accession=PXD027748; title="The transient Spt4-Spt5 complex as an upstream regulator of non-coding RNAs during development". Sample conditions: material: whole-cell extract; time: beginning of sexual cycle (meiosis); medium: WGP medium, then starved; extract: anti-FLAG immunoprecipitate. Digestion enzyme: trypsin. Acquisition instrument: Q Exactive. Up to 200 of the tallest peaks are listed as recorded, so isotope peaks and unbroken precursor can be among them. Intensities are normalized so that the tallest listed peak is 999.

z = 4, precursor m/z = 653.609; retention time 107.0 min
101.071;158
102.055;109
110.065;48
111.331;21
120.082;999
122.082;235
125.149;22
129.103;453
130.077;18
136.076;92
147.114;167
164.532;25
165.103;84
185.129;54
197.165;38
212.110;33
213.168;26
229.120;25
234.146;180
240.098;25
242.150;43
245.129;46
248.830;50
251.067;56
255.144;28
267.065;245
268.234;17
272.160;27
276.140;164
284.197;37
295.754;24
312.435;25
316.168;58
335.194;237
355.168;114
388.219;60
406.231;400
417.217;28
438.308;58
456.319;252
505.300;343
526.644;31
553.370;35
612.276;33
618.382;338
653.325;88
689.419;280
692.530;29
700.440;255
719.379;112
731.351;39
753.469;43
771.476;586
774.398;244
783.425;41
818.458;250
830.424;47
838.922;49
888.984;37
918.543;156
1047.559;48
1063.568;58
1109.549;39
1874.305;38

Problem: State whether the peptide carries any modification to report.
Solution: No, there is none to report.

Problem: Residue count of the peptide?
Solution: Its length is 23 residues.

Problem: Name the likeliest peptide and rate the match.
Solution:
* KLITPFAFQQFKDTQEALVATSK - almost certain, 99%

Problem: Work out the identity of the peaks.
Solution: {"147.114": "y1", "234.146": "y2", "335.194": "y3", "406.231": "y4", "505.300": "y5", "618.382": "y6", "689.419": "y7", "818.458": "y8", "1047.559": "y10", "719.379": "y13²⁺", "783.425": "y14²⁺", "456.319": "b4", "553.370": "b5", "700.440": "b6", "771.476": "b7", "918.543": "b8", "129.103": "y1-H2O", "388.219": "y4-H2O", "774.398": "y14-H2O²⁺", "838.922": "y15-NH3²⁺", "438.308": "b4-H2O", "753.469": "b7-H2O", "888.984": "b15-NH3²⁺", "185.129": "int. AL", "245.129": "int. PF", "272.160": "int. VAT", "284.197": "int. ALV", "316.168": "int. PFA", "417.217": "int. TPFA", "101.071": "imm Q", "102.055": "imm E", "120.082": "imm F"}

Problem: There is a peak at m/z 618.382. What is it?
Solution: That's y6 at m/z 618.382, in other words the last 6 residues (LVATSK), charge 1+.

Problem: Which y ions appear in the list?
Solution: y1, y2, y3, y4, y5, y6, y7, y8, y10, y13 and y14.

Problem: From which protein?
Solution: Nop domain-containing protein (GSPATT00005327001, A0BPW0), residues 40 to 62.

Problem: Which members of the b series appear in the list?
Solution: b4, b5, b6, b7 and b8.